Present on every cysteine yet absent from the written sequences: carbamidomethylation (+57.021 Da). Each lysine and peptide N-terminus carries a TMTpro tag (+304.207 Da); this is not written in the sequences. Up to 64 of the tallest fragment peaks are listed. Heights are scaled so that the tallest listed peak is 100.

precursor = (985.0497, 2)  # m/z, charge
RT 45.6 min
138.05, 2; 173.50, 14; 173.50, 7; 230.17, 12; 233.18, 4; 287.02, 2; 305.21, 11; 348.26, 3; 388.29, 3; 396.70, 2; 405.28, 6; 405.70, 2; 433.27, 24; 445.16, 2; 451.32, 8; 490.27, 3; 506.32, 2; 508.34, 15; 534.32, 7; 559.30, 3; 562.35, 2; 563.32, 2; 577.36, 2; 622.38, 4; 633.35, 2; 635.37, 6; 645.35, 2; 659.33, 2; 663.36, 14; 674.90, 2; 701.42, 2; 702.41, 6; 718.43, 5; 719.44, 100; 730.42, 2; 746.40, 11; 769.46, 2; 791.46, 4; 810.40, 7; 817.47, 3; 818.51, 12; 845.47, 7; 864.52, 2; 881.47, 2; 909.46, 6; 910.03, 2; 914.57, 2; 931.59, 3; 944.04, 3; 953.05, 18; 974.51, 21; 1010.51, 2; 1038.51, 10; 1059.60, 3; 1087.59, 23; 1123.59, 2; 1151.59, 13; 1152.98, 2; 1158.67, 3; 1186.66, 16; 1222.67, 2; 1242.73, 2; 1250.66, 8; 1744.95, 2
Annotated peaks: 305.21 tag ion, 405.28 a1, 433.27 b1, 451.32 y1, 506.32 a2, 508.34 y2, 534.32 b2, 622.38 y3, 635.37 a3, 645.35 b3-18, 663.36 b3, 701.42 y4-18, 702.41 y4-17, 719.44 y4, 746.40 b4-64, 810.40 b4, 818.51 y5, 845.47 b5-64, 881.47 a5, 909.46 b5, 931.59 y6, 953.05 parent-64^2+, 974.51 b6-64, 1010.51 a6, 1038.51 b6, 1087.59 b7-64, 1151.59 b7, 1186.66 b8-64, 1222.67 a8, 1242.73 y9-64, 1250.66 b8
Call: QTEM[Oxidation]VELVPNGK, very high, 99%
Chemical formula: C73[13C]14H147N17[15N]4O27S
Calculated mass: 1968.0847 Da
Precursor error: +0.1 ppm
Matched intensity: 78%
Bonds covered: 11 of 11
Protein's organism: Rattus norvegicus

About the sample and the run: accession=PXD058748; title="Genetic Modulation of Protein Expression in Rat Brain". Biological source: Rattus norvegicus. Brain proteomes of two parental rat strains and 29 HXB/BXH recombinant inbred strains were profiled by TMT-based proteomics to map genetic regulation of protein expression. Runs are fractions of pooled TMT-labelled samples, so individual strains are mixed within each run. Sample conditions: material: whole brain. The peptides result from digestion with trypsin. Data were collected with HCD fragmentation on Orbitrap Fusion.